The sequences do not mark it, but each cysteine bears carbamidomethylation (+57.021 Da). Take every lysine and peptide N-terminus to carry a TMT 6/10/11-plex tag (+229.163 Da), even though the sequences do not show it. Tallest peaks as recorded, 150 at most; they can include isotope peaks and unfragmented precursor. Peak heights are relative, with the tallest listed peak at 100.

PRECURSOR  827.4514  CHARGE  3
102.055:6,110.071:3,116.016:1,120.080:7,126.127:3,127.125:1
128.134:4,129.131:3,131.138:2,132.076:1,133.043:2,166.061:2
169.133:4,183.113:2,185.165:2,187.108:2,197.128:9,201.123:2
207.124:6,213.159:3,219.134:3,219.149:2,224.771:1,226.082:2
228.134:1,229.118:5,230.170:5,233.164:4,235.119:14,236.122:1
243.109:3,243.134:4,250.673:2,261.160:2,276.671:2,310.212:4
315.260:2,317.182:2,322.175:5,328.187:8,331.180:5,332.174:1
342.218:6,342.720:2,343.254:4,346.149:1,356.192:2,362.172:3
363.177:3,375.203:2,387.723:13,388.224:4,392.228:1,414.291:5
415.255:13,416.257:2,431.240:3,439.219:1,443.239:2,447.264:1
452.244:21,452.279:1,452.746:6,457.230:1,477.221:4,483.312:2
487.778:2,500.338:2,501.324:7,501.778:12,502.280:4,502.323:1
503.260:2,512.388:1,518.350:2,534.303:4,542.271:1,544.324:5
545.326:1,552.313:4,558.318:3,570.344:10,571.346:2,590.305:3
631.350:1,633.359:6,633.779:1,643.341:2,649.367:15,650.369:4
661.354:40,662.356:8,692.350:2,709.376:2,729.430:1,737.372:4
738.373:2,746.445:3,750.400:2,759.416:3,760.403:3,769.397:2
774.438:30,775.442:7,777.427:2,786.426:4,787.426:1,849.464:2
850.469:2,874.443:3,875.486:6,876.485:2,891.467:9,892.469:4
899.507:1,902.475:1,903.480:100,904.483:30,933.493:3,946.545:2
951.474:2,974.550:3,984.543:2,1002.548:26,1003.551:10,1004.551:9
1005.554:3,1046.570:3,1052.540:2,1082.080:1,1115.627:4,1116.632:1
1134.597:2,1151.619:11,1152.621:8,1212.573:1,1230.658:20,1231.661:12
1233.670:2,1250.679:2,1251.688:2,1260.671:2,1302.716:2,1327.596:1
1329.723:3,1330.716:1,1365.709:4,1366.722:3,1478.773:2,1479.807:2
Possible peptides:
- IASCLEVLDVFLNQPHPVLS 99%
Molecular formula: C110[13C]4H183N26[15N]O32S
Calculated mass: 2479.3348 Da
Matched intensity: 77%
Bonds covered: 17 of 19
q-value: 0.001
Observed mass: 2479.332 Da
Residues the ladder does not order: F11-L12, L19-S20
Peak assignments: Imm-E = 102.06; Imm-H = 110.07; Imm-F = 120.08; reporter = 126.13; reporter = 127.13; reporter = 128.13; reporter = 129.13; reporter = 131.14; Imm-C(cam) = 133.04; int(PV-CO) = 169.13; int(VL-CO) = 185.17; int(PV) = 197.13; y2-H2O = 201.12; int(PH-CO) = 207.12; int(VL) = 213.16; y2 = 219.13; int(LN) = 228.13; int(EV) = 229.12; cleaved tag = 230.17; int(FL-CO) = 233.16; int(PH) = 235.12; int(PH) M+1 = 236.12; int(NQ) = 243.11; int(LE) = 243.13; int(FL) = 261.16; int(PVL) = 310.21; a1 = 315.26; int(VLD) = 328.19; b1 = 343.25; int(LNQ) = 356.19; int(DVF) = 362.17; int(QPH) = 363.18; int(FLN) = 375.20; b2 = 414.29; y4 = 415.26; y4 M+1 = 416.26; int(PHPV) = 431.24; int(EVLD) = 457.23; int(NQPH) = 477.22; b3-H2O = 483.31; b3 = 501.32; b3 M+1 = 502.32; int(FLNQ) = 503.26; y5-H2O = 534.30; int(PHPVL) = 544.32; int(PHPVL) M+1 = 545.33; y5 = 552.31; y6-H2O = 631.35; a4 = 633.36; b4-H2O = 643.34; y6 = 649.37; y6 M+1 = 650.37; b4 = 661.35; b4 M+1 = 662.36; a5 = 746.45; y7-H2O = 759.42; y7-NH3 = 760.40; b5 = 774.44; b5 M+1 = 775.44; y7 = 777.43; y8-NH3 = 874.44; a6 = 875.49; a6 M+1 = 876.49; y8 = 891.47; y8 M+1 = 892.47; b6 = 903.48; b6 M+1 = 904.48; a7 = 974.55; b7-H2O = 984.54; b7 = 1002.55; b7 M+1 = 1003.55; b7 M+2 = 1004.55; b7 M+3 = 1005.55; b17 2+ = 1082.08; b8 = 1115.63; b8 M+1 = 1116.63; y10-NH3 = 1134.60; y10 = 1151.62; y10 M+1 = 1152.62; b9 = 1230.66; b9 M+1 = 1231.66; y11-NH3 = 1233.67; y11 = 1250.68; y11 M+1 = 1251.69; b10 = 1329.72; b10 M+1 = 1330.72; y12 = 1365.71; y12 M+1 = 1366.72

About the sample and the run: Taxonomy: Felis catus. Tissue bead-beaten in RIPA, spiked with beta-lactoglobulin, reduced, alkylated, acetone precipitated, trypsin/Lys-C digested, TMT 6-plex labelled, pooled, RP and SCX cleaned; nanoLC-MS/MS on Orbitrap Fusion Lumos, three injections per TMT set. Conditions of this sample: material: kidney medulla. Protein digestion was performed with trypsin. The mass spectrometer used for acquisition was Orbitrap Fusion Lumos.